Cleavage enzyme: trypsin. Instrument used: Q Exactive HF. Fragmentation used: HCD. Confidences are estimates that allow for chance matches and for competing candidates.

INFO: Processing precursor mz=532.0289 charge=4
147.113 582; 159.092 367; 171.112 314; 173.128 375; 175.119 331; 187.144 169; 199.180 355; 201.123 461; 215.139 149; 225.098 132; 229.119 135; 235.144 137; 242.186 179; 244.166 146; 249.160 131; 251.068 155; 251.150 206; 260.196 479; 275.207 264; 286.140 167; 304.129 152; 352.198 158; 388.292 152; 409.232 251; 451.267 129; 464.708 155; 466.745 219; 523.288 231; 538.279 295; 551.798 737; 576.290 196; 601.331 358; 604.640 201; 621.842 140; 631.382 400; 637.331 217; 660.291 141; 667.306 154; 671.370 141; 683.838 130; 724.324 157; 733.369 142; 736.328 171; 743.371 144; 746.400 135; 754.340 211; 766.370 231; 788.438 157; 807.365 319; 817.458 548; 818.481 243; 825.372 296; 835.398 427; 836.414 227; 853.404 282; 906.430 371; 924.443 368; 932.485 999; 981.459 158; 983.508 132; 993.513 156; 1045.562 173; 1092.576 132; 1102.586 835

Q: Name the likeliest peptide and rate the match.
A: VTIHGEESAVGLDWNELKK 99%

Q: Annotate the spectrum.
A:
147.113  y1
159.092  imm W
171.112  AV internal
173.128  a2
187.144  TI-CO internal
201.123  b2
215.139  TI internal
229.119  LD internal
242.186  LK internal
251.150  IH internal
275.207  y2
286.140  GLD internal
352.198  TIH internal
388.292  y3
409.232  y6++
451.267  b4
466.745  y7++
523.288  y8++
551.798  y9++
601.331  y10++
604.640  y16+++
631.382  y5
637.331  b6
671.370  y12-H2O++
766.370  b7
817.458  y6
835.398  b8-H2O
853.404  b8
906.430  b9-H2O
924.443  b9
932.485  y7
1045.562  y8
1102.586  y9